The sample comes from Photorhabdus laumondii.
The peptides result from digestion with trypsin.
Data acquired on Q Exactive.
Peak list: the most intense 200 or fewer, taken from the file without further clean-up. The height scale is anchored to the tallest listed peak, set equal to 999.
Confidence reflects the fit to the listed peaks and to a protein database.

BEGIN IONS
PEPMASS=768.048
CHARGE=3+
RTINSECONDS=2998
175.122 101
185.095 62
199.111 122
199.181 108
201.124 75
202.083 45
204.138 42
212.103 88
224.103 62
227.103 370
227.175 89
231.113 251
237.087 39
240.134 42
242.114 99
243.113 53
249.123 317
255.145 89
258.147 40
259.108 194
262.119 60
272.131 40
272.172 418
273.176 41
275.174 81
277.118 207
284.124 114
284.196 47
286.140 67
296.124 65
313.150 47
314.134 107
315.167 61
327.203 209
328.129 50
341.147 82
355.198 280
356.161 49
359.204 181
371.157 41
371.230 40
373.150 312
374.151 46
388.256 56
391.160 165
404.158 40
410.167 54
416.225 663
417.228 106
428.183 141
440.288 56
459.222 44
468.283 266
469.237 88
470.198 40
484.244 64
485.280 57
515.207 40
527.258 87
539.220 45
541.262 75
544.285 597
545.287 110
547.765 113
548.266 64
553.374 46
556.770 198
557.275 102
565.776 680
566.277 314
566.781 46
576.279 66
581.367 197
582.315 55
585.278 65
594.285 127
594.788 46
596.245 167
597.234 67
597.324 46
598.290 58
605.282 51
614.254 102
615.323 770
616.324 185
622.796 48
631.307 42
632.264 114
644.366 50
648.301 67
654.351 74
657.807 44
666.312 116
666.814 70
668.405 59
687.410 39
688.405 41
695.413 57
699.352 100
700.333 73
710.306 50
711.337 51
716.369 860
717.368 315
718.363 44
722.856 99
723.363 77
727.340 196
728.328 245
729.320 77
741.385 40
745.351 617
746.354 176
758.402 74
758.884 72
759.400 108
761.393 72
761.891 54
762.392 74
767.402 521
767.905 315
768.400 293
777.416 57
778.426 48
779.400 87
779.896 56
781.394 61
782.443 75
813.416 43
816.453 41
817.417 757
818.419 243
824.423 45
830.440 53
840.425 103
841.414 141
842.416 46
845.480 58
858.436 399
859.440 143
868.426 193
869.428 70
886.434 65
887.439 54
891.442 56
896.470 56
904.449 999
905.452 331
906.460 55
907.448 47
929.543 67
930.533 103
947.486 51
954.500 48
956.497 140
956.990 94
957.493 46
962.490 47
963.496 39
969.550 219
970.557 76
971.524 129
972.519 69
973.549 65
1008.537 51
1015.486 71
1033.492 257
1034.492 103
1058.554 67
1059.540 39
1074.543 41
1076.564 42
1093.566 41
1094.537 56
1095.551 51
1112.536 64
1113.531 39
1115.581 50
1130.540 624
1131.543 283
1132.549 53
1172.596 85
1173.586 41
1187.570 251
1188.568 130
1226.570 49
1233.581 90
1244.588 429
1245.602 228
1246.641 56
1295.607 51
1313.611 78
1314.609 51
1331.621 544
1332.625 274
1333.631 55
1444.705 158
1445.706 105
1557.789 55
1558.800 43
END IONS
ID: EFNPSGIILSGGPESTTAQGSPR (99%)
Modifications: none | Chemical formula: C98H156N28O36 | Calculated mass: 2301.1237 Da | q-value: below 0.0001 | Taxon: Photorhabdus laumondii | Order not shown by the fragments: E1-F2, P4-G6, P22-R23
Assignments: 272.172 y2, 359.204 y3, 416.225 y4, 544.285 y5, 615.323 y6, 716.369 y7, 817.417 y8, 904.449 y9, 1033.492 y10, 1130.540 y11, 565.776 y11++, 1187.570 y12, 594.285 y12++, 1244.588 y13, 622.796 y13++, 1331.621 y14, 666.312 y14++, 1444.705 y15, 722.856 y15++, 1557.789 y16, 779.400 y16++, 956.497 y20++, 277.118 b2, 391.160 b3, 632.264 b6, 745.351 b7, 858.436 b8, 971.524 b9, 1058.554 b10, 1115.581 b11, 1172.596 b12, 255.145 y2-NH3, 527.258 y5-NH3, 598.290 y6-NH3, 886.434 y9-H2O, 1015.486 y10-H2O, 1112.536 y11-H2O, 556.770 y11-H2O++, 585.278 y12-H2O++, 1226.570 y13-H2O, 1313.611 y14-H2O, 657.807 y14-NH3++, 947.486 y20-H2O++, 259.108 b2-H2O, 373.150 b3-H2O, 614.254 b6-H2O, 727.340 b7-H2O, 728.328 b7-NH3, 840.425 b8-H2O, 841.414 b8-NH3, 954.500 b9-NH3, 249.123 a2, 830.440 a8, 185.095 internal-PS, 199.111 internal-PE-CO, 199.181 internal-II-CO, 201.124 internal-LS, 202.083 internal-SGG, 212.103 internal-NP, 224.103 internal-PSG-H2O, 227.103 internal-PE, 227.175 internal-II, 240.134 internal-SGI-H2O, 242.114 internal-PSG, 258.147 internal-SGI, 262.119 internal-FN, 284.124 internal-GPE, 284.196 internal-GII, 296.124 internal-PES-H2O, 314.134 internal-PES, 315.167 internal-LSGG, 341.147 internal-GGPE, 355.198 internal-PSGI, 356.161 internal-NPSG, 371.157 internal-GPES, 371.230 internal-SGII, 468.283 internal-PSGII, 581.367 internal-PSGIIL, 273.176 y2 isotope, 374.151 b3-H2O isotope, 417.228 y4 isotope, 545.287 y5 isotope, 557.275 y11-H2O++ isotope, 566.277 y11++ isotope, 566.781 y11++ 2nd isotope, 594.788 y12++ isotope, 616.324 y6 isotope, 666.814 y14++ isotope, 717.368 y7 isotope, 718.363 y7 2nd isotope, 723.363 y15++ isotope, 729.320 b7-NH3 isotope, 746.354 b7 isotope, 779.896 y16++ isotope, 818.419 y8 isotope, 842.416 b8-NH3 isotope, 859.440 b8 isotope, 887.439 y9-H2O isotope, 905.452 y9 isotope, 906.460 y9 2nd isotope, 907.448 y9 3rd isotope, 956.990 y20++ isotope, 957.493 y20++ 2nd isotope, 972.519 b9 isotope, 1034.492 y10 isotope, 1059.540 b10 isotope, 1113.531 y11-H2O isotope, 1131.543 y11 isotope, 1132.549 y11 2nd isotope, 1173.586 b12 isotope, 1188.568 y12 isotope, 1245.602 y13 isotope, 1314.609 y14-H2O isotope, 1332.625 y14 isotope, 1333.631 y14 2nd isotope, 1445.706 y15 isotope, 1558.800 y16 isotope